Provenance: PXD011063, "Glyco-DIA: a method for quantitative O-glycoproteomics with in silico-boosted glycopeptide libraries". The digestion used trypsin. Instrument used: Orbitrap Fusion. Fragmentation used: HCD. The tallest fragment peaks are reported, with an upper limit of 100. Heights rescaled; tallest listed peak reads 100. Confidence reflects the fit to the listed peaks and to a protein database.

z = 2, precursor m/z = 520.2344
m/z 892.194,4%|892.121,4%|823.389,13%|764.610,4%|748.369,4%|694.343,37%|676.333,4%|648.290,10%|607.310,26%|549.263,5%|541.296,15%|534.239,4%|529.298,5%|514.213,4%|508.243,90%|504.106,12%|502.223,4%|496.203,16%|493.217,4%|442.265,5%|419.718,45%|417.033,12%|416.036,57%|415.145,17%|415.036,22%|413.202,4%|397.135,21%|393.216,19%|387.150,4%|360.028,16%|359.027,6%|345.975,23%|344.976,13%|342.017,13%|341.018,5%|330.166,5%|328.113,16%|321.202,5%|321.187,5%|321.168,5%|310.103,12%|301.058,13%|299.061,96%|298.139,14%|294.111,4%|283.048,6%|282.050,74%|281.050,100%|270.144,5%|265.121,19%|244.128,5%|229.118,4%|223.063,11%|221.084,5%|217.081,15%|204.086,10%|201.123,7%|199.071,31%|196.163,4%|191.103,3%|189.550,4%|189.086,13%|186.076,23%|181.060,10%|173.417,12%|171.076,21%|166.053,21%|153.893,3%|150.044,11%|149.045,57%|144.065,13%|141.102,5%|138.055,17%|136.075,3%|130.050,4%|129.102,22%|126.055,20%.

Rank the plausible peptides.
#1 ESESVDKVM[+15.9949] | 99%

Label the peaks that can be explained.
166.053 is y1; 189.086 is a2; 199.071 is b2-18; 201.123 is y2-64; 217.081 is b2; 265.121 is y2; 328.113 is b3-18; 393.216 is y3; 415.145 is b4-18; 442.265 is VDKV internal; 508.243 is y4; 514.213 is b5-18; 607.310 is y5; 676.333 is y6-18; 694.343 is y6; 823.389 is y7

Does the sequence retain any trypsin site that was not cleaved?
1: after K7.

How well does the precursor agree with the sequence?
A theoretical m/z of 520.2342 puts the error at +0.3 ppm.

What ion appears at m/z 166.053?
m/z 166.053: y1, the last residue (M), charge 1+.

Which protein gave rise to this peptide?
Heterogeneous nuclear ribonucleoprotein D0 (HNRNPD, Q14103), residues 147 to 155.